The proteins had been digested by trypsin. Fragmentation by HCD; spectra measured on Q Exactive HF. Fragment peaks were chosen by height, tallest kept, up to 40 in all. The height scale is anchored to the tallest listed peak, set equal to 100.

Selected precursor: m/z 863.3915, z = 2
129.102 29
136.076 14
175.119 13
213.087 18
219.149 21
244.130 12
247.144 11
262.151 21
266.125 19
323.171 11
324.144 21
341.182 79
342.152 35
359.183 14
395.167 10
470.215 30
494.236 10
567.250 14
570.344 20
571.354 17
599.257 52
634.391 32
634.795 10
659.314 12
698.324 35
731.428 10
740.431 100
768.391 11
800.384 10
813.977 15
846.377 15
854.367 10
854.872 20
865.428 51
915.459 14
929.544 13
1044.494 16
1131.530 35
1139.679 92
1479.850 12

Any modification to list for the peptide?
Modifications to report: none.

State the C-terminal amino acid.
Arginine, i.e. R.

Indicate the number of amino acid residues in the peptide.
Its length is 14 residues.

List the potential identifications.
VDENHSEFTLYESR, 0.99

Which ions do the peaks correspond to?
- immonium Y, 136.076
- y1, 175.119
- y2, 262.151
- y10++, 634.795
- y6, 768.391
- p-NH3++, 854.872
- y7, 915.459
- y8, 1044.494
- y9, 1131.530

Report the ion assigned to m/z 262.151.
m/z 262.151 is labelled y2, which refers to the last 2 residues (SR), charge 1+.